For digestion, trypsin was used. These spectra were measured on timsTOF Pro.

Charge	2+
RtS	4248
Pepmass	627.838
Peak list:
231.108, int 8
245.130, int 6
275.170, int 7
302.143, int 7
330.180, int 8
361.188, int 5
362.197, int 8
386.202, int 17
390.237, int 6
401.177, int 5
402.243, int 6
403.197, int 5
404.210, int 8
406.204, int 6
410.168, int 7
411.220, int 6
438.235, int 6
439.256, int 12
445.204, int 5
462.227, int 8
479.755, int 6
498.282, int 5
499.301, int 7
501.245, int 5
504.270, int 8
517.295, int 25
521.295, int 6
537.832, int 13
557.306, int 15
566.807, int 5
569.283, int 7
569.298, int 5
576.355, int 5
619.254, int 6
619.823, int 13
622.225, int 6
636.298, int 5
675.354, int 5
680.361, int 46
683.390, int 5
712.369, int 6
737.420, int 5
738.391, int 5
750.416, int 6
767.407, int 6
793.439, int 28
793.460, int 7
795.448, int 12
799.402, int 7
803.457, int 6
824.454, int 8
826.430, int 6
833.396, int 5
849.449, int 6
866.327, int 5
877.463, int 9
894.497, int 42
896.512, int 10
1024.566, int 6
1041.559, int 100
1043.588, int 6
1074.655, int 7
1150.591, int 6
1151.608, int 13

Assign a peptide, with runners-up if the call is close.
NVFTLYLEQK (confident, 99%)

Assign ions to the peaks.
275.170 is y2, 361.188 is b3, 386.202 is y3-H2O, 390.237 is int. LYL, 404.210 is y3, 445.204 is b4-NH3, 462.227 is b4, 517.295 is y4, 557.306 is b5-H2O, 680.361 is y5, 738.391 is b6, 793.439 is y6, 877.463 is y7-NH3, 894.497 is y7, 1041.559 is y8